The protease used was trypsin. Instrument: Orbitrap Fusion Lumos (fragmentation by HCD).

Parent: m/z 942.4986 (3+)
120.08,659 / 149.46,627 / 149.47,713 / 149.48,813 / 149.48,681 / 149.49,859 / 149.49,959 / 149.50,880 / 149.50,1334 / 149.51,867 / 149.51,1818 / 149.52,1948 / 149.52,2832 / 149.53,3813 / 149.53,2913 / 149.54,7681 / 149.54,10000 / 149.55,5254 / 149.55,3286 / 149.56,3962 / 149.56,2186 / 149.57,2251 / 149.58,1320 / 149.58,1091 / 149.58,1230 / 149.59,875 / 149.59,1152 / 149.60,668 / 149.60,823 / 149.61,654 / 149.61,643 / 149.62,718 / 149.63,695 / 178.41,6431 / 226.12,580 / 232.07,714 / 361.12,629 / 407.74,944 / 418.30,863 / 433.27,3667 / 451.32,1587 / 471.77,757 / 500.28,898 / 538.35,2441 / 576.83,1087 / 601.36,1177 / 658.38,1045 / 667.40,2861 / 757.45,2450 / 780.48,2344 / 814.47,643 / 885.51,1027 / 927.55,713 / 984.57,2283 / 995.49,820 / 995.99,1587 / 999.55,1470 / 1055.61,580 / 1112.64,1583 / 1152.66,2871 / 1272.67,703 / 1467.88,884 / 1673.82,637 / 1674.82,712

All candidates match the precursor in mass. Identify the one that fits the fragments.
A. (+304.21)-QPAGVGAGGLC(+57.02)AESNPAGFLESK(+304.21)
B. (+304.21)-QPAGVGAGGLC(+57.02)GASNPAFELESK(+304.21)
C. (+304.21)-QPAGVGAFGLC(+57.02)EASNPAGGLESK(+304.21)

Answer: A, (+304.21)-QPAGVGAGGLC(+57.02)AESNPAGFLESK(+304.21). Number of matched b and y ions: 19 for A, 13 for B and 10 for C.

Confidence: near certain, 99%
Identified fragments:
immonium F	120.08
internal-PAG	226.12
internal-C(+57.02)AE	361.12
b1	433.27
y1	451.32
y2	538.35
y8(2+)	576.83
b3	601.36
b4	658.38
y3	667.40
b5	757.45
y4	780.48
b6	814.47
b7	885.51
y5	927.55
y6	984.57
b9	999.55
y7	1055.61
b10	1112.64
y8	1152.66
b11	1272.67
b15	1673.82
b15 M+1	1674.82